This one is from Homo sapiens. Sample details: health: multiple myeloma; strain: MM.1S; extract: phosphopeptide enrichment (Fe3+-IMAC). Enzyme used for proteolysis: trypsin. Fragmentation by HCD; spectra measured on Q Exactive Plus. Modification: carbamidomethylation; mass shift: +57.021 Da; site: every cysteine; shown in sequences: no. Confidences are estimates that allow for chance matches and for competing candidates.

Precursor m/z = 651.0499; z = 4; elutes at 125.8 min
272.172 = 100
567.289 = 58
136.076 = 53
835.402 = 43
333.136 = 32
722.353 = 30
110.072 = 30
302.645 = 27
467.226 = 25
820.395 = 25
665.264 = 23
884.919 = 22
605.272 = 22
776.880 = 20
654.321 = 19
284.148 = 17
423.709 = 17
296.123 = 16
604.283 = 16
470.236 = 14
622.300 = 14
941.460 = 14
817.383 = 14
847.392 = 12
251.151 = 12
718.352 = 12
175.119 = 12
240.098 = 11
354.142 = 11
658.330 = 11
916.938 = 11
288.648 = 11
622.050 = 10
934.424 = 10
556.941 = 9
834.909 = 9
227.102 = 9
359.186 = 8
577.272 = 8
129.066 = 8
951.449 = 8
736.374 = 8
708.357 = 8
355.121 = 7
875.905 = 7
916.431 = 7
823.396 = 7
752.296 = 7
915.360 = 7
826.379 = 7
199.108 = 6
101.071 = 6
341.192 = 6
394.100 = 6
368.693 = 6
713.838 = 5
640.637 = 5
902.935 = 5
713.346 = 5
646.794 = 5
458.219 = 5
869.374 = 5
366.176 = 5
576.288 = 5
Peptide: QQDLHLESPQRQPEYSPES[+79.9663]PR (prob. 99%)
Modified residues: phosphorylation on S19 | Molecular formula: C107H166N33O41P | Bonds covered: 7 of 20 | Source protein: Coiled-coil domain-containing protein 86 (CCDC86, Q9H6F5) | Organism: Homo sapiens
Peak identities:
101.071 → a(1)+
110.072 → immonium H
136.076 → immonium Y
175.119 → y(1)+
199.108 → int(PE-CO)
227.102 → int(PE)
240.098 → b(2)-NH3+
251.151 → int(LH)
272.172 → y(2)+
284.148 → y(5)-H3PO4++
302.645 → b(5)-H2O++
333.136 → y(5)++
341.192 → y(3)-H3PO4+
354.142 → b(3)-H2O+
355.121 → b(3)-NH3+
359.186 → b(6)-H2O++
366.176 → int(DLH)
394.100 → int(PES[+79.9663])
423.709 → b(7)-H2O++
467.226 → b(4)-H2O+
470.236 → y(4)-H3PO4+
567.289 → y(5)-H3PO4+
604.283 → b(5)-H2O+
605.272 → b(5)-NH3+
646.794 → p-NH3++++
654.321 → y(6)-H3PO4+
665.264 → y(5)+
718.352 → b(6)-NH3+
722.353 → b(12)-NH3++
736.374 → int(PQRQPE)
752.296 → y(6)+
776.880 → y(13)-H3PO4++
817.383 → y(7)-H3PO4+
820.395 → y(14)-H3PO4++
834.909 → b(14)-H2O++
835.402 → b(14)-NH3++
847.392 → b(7)-NH3+
869.374 → y(14)++
884.919 → y(15)-H3PO4++
915.360 → y(7)+
916.431 → b(15)-H2O++
916.938 → b(15)-NH3++
934.424 → b(8)-NH3+
941.460 → y(16)-H3PO4++
951.449 → b(8)+